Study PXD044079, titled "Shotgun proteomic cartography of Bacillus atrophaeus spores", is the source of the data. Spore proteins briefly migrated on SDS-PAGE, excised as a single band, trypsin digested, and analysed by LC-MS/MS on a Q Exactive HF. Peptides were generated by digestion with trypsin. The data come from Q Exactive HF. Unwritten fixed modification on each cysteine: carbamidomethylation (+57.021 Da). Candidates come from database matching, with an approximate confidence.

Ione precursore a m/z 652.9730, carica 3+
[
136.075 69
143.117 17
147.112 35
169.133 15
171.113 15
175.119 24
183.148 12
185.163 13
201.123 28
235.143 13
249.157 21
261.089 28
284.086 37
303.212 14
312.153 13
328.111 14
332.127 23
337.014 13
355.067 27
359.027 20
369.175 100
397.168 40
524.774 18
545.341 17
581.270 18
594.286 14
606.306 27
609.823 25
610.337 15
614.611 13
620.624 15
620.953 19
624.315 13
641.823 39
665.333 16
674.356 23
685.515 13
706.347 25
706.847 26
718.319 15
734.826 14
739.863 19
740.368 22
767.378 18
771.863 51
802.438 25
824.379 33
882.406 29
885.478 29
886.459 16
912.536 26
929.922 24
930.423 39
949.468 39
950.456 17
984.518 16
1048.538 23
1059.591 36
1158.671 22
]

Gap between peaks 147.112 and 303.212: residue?
A residue mass of 156.101, that of arginine (R), matches the observed gap of 156.100.

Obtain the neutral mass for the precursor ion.
Neutral mass: 1955.897 Da; formula: (m/z − 1.00728) × 3.

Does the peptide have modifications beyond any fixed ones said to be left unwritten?
Yes, oxidation on M10.

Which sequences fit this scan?
EGDIMEAYVM[Oxidation]QEIERK (99%)

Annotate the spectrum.
imm. Y 136.08, y1 147.11, b3-H2O 284.09, y2 303.21, int(MEA) 332.13, b4-H2O 397.17, y8²⁺ 524.77, y4 545.34, y9²⁺ 606.31, y10-CH4SO²⁺ 609.82, y10²⁺ 641.82, y11²⁺ 706.35, y11²⁺ 13C 706.85, y12-CH4SO²⁺ 739.86, y12-CH4SO²⁺ 13C 740.37, y12²⁺ 771.86, y6 802.44, y7-CH4SO 885.48, y7 949.47, y8 1048.54

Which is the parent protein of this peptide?
Translation initiation factor IF-2 (infB, A0ABM5LWF1), residues 705 to 720.

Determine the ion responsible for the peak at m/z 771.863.
The peak at m/z 771.863 is assigned to y12²⁺, which represents the last 12 residues (MEAYVMQEIERK), charge 2+.

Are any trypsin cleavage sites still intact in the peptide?
1 altogether: after R15.